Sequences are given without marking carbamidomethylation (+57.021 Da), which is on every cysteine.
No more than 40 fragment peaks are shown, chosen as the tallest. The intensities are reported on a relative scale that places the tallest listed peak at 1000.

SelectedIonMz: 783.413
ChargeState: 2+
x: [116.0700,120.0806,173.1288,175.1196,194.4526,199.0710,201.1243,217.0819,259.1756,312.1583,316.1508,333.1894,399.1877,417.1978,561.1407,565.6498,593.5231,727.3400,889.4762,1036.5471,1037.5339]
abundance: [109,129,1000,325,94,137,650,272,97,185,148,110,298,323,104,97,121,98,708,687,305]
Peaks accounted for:
immonium F	120.0806
a2	173.1288
y1	175.1196
int DT-H2O	199.0710
b2	201.1243
int DT	217.0819
b3	316.1508
y3	333.1894
b4-H2O	399.1877
b4	417.1978
y9	889.4762
y10	1036.5471
Likeliest peptide: SLDTIFGGSELLSAR
Probability: 99%
Modified residues: none | Chemical formula: C68H112N18O24 | Matched intensity: 80% | Cleavages seen: 7 of 14 | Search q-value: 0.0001 | Precursor neutral mass: 1564.811 Da | Order not fixed by the main ion series: S1-L2, G7-L12, S13-A14

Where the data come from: Sample origin: Cupriavidus necator H16. Recorded for this sample: strain: Re2058/pCB113 (derived from H16); material: promoter pull-down eluate from crude protein extract; medium: mineral salts medium with canola oil and urea; treatment: promoter DNA pull-down. The protease used was trypsin. The experiment used Q Exactive HF as its mass spectrometer. The peak lists were processed by MaxQuant, which moves fragments of known charge to their 1+ m/z.